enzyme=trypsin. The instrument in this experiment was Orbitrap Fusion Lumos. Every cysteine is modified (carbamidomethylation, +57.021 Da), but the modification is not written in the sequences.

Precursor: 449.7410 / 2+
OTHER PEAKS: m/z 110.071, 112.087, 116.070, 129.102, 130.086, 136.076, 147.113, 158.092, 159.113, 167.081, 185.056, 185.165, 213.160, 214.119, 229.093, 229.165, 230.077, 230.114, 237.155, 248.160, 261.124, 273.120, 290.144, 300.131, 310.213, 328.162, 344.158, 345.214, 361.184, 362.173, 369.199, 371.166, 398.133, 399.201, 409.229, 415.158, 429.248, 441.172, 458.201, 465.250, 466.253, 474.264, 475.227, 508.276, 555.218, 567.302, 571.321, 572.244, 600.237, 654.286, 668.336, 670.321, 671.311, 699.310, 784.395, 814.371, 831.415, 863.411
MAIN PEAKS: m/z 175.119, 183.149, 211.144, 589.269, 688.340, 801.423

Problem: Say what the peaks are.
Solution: 175.119 y1 +R, 290.144 y2 +D, 361.184 y3 +A, 475.227 y4 +N, 589.269 y5 +N, 688.340 y6 +V, 801.423 y7 +L, 211.144 b2 +PL, 310.213 b3 +V, 158.092 y1-NH3, 273.120 y2-NH3, 344.158 y3-NH3, 458.201 y4-NH3, 572.244 y5-NH3, 670.321 y6-H2O, 671.311 y6-NH3, 784.395 y7-NH3, 183.149 a2, 185.165 internal LV-CO, 213.160 internal LV, 214.119 internal VN, 229.093 internal NN, 300.131 internal NNA, 328.162 internal VNN, 399.201 internal VNNA, 415.158 internal NNAD, 112.087 imm(R-NH3)

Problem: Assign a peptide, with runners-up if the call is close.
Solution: PLVNNADR
Conf.: 0.99
Alternatives: none found

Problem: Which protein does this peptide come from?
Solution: Amine oxidase domain-containing protein (g.27989, A0A1B6H337, Cuerna arida), residues 162 to 169.

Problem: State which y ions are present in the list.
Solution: y1, y2, y3, y4, y5, y6 and y7.

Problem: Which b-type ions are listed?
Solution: b2 and b3.

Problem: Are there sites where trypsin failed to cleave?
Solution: Missed sites: 0.